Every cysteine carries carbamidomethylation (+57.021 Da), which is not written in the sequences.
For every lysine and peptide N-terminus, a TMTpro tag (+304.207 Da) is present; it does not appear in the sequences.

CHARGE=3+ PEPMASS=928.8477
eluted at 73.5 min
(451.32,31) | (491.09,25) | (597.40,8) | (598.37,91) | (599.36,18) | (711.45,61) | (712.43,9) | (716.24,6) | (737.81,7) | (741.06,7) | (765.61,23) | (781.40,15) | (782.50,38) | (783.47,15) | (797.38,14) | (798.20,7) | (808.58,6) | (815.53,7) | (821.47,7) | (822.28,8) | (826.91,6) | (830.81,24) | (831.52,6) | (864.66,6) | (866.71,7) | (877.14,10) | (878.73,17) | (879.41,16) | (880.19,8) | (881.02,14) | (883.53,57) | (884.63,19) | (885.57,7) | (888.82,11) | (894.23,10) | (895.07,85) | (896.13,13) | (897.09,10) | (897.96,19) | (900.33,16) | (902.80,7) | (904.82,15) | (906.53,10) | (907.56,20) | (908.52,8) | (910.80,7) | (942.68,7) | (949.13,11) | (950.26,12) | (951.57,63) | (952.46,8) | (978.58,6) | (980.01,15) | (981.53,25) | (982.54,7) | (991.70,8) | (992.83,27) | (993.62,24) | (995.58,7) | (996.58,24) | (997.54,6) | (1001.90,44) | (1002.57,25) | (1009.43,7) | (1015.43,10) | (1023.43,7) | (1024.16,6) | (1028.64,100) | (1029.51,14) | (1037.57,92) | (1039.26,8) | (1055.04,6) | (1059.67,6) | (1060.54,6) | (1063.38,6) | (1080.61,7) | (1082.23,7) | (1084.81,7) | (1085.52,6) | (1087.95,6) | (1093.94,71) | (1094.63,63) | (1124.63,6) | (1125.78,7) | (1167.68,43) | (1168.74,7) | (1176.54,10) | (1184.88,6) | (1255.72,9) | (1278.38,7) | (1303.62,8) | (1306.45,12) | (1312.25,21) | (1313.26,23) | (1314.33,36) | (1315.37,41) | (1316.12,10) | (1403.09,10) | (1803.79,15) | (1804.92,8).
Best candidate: EKDGSSSTEMQLTAIFK
Est. probability: 99%
Mods: only the fixed ones
Formula: C103[13C]21H205N23[15N]6O39S
Calculated monoisotopic mass: 2783.5197 Da
Matched intensity: 54%
Bonds covered: 10 of 16
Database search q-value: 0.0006
Species: Homo sapiens
Residues the ladder does not order: K2-D3, G4-E9
Ion assignments: 451.32 is y(1), 598.37 is y(2), 711.45 is y(3), 782.50 is y(4), 883.53 is y(5), 996.58 is y(6), 1124.63 is y(7), 1255.72 is y(8), 1803.79 is y(14), 1176.54 is y(16)^2, 981.53 is b(3), 765.61 is b(9)^2, 895.07 is b(11)^2, 951.57 is b(12)^2, 1001.90 is b(13)^2, 1037.57 is b(14)^2, 1093.94 is b(15)^2, 1167.68 is b(16)^2, 978.58 is y(6)-H2O, 821.47 is y(12)-H2O^2, 1028.64 is b(14)-H2O^2, 830.81 is b(10)^2 or y(12)^2, 599.36 is y(2)+i, 712.43 is y(3)+i, 783.47 is y(4)+i, 884.63 is y(5)+i, 982.54 is b(3)+i, 997.54 is y(6)+i, 1804.92 is y(14)+i

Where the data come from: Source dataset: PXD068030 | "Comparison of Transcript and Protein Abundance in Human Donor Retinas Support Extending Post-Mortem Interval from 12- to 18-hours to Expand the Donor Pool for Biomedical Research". Taxonomy: Homo sapiens. Sample conditions: material: retina (macular punch inferior to fovea); mixed in multiplex: post-mortem interval 12 h and 18 h, 7 donors; fraction: high pH fraction 31% acetonitrile. Peptides were produced with trypsin as the protease. Instrument: Orbitrap Eclipse; fragmentation: CID. Fragment masses are of low resolution, good to about 0.5 m/z.